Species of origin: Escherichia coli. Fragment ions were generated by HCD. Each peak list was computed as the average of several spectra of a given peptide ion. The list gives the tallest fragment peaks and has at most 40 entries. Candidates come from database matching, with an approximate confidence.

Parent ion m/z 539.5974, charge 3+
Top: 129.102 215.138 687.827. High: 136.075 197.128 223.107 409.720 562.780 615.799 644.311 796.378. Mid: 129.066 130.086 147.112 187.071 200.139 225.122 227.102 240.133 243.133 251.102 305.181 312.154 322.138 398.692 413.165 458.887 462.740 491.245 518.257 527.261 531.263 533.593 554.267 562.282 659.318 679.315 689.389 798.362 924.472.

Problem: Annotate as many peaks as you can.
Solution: 531.263 y4, 659.318 y5, 796.378 y6, 398.692 y6^2, 924.472 y7, 462.740 y7^2, 527.261 y8^2, 562.780 y9^2, 644.311 y10^2, 687.827 y11^2, 458.887 y11^3, 243.133 b2, 518.257 y8-H2O^2, 554.267 y9-NH3^2, 679.315 y11-NH3^2, 225.122 b2-H2O, 312.154 b3-H2O, 215.138 a2, 533.593 parent-H2O^3, 223.107 int(SY-CO), 251.102 int(SY), 322.138 int(SYA), 136.075 imm Y

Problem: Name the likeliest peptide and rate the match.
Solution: EISYAEKHQNQNR
Confidence in the match: 99%